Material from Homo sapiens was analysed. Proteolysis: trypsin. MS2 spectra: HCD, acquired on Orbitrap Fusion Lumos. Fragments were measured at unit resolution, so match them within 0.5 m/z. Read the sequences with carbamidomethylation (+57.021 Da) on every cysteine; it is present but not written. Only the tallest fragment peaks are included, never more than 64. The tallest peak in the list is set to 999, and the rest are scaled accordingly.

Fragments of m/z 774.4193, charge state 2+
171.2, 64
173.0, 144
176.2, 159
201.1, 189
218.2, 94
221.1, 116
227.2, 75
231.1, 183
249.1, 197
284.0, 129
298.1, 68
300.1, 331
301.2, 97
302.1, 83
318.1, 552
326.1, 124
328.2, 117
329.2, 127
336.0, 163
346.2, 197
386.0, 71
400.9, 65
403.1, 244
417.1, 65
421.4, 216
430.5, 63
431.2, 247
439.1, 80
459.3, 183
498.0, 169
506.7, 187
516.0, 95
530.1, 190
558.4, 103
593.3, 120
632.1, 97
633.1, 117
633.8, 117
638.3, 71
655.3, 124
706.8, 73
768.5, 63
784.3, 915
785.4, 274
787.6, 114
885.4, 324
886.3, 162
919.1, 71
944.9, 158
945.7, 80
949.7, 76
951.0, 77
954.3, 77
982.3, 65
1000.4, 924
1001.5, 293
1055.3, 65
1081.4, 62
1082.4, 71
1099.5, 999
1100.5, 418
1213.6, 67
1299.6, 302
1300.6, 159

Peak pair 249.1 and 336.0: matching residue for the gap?
Subtraction gives 86.9, which matches the residue mass of serine (S) (87.0).

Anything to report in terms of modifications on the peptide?
No, nothing to report.

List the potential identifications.
FTSIVDTPEVIQAK
Confidence: confident, 98%

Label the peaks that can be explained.
1099.5 [y10] | 1000.4 [y9] | 784.3 [y7] | 318.1 [b3-H2O] | 1100.5 [y10 M+1] | 885.4 [y8] | 1299.6 [y12] | 1001.5 [y9 M+1] | 785.4 [y7 M+1] | 431.2 [b4-H2O] | 249.1 [b2] | 346.2 [y3] | 530.1 [b5-H2O] | 201.1 [y2-NH3] | 459.3 [y4] | 231.1 [b2-H2O] | 336.0 [b3] | 886.3 [y8 M+1] | 1300.6 [y12 M+1] | 329.2 [y3-NH3] | 328.2 [y3-H2O] | 558.4 [y5] | 218.2 [y2] | 1082.4 [y10-NH3] | 1081.4 [y10-H2O]